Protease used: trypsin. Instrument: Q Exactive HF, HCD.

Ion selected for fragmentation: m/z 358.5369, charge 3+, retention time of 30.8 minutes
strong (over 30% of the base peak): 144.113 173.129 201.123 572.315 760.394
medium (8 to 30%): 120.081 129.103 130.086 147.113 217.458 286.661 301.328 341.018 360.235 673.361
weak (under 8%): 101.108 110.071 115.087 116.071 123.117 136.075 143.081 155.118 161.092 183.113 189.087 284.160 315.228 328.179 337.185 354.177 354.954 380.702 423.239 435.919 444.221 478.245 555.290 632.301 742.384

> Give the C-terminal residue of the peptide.
The residue is lysine (K).

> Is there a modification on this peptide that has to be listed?
No modifications to list.

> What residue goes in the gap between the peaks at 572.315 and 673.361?
Peak-to-peak difference 101.046; matches threonine (T), residue mass 101.048.

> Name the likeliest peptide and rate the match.
LSISTPDRGK
Probability: 99%

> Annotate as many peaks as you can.
147.11 [y1], 360.24 [y3], 572.32 [y5], 286.66 [y5^2], 673.36 [y6], 337.19 [y6^2], 760.39 [y7], 380.70 [y7^2], 201.12 [b2], 129.10 [y1-18], 130.09 [y1-17], 555.29 [y5-17], 328.18 [y6-18^2], 742.38 [y7-18], 183.11 [b2-18], 173.13 [a2], 161.09 [int. ST-28], 189.09 [int. ST], 101.11 [imm(K)]

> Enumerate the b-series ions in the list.
b2.

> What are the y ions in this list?
y1, y3, y5, y6 and y7.